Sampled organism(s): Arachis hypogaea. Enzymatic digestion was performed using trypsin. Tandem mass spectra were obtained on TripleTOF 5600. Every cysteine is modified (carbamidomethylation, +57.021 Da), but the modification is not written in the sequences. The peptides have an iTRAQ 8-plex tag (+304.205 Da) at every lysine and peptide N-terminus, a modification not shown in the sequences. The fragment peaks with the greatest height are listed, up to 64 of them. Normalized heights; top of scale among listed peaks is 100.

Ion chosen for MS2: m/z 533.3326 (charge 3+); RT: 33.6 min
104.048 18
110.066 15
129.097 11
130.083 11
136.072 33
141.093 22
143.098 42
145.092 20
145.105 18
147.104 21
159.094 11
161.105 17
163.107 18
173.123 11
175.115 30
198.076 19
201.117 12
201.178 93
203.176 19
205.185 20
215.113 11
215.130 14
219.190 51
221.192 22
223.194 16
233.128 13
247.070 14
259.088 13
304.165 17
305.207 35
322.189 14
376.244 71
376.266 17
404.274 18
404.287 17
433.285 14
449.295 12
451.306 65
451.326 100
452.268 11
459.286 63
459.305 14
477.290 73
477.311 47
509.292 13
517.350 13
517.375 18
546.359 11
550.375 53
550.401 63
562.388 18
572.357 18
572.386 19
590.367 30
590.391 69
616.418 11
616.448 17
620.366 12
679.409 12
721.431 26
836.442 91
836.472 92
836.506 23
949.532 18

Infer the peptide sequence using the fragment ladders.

A neutral mass of 1596.976 Da follows from the precursor at m/z 533.3326 with charge 3+.

Take a proton (1.007) as the start and read the b series from the N-terminus:
b1 376.244: +375.237 = A with the terminal +304.21
b2 477.290: +101.046 = T
b3 590.391: +113.101 = L/I
b4 721.431: +131.040 = M
b5 836.442: +115.011 = D
b6 949.532: +113.090 = L/I
Subtracting water and the last b ion from MH+: 630.44 = an unresolved gap

Result: ATLMDL[630.44], incomplete where a mass is shown. Mass does not tell L from I, so L stands for either.

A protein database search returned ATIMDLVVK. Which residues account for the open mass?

630.44 = VVK[+304.2054] (calculated 630.437)
Calculated mass 1596.973 Da; observed 1596.976 Da.

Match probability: 0.99
Matched peaks:
  451.33 y1
  376.24 b1
  477.29 b2
  590.39 b3
  721.43 b4
  836.44 b5
  949.53 b6
  459.29 b2-H2O
  449.30 a2
  562.39 a3